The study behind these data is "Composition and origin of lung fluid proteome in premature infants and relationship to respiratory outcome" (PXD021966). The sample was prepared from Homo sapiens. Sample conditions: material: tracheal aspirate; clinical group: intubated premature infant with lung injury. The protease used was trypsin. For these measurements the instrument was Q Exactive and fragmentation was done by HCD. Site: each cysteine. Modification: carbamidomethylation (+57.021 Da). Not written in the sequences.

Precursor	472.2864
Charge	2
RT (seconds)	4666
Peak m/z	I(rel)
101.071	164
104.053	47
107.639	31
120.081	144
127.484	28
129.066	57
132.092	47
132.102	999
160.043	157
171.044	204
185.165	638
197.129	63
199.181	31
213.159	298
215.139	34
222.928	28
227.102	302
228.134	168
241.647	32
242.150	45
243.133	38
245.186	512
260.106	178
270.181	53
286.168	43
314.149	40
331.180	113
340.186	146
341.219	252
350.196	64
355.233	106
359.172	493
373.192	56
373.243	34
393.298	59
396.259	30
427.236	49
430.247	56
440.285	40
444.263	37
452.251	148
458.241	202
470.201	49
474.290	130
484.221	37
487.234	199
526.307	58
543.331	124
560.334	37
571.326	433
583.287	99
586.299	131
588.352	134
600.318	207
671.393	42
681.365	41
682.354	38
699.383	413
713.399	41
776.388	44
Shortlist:
1. IVGAMVQII (0.99)
Mods: none
Formula: C43H78N10O11S
Calculated monoisotopic mass: 942.5572 Da
Error: +1.1 ppm
Bond coverage: 6 of 8
Protein's organism: Homo sapiens
Neutral mass: 942.558 Da
Residues whose order the peaks leave open: I1-V2, M5-V6
Ion assignments:
m/z 132.102: y1
m/z 185.165: a2
m/z 245.186: y2
m/z 359.172: int(MVQ)
m/z 571.326: b6
m/z 699.383: b7
m/z 213.159: b2
m/z 341.219: b4
m/z 260.106: int(GAM)
m/z 228.134: int(VQ)
m/z 101.071: imm(Q)
m/z 543.331: a6
m/z 355.233: y3-H2O
m/z 129.066: int(GA)
m/z 270.181: b3
m/z 104.053: imm(M)
m/z 242.150: int(QI)
m/z 671.393: a7
m/z 682.354: b7-NH3
m/z 373.243: y3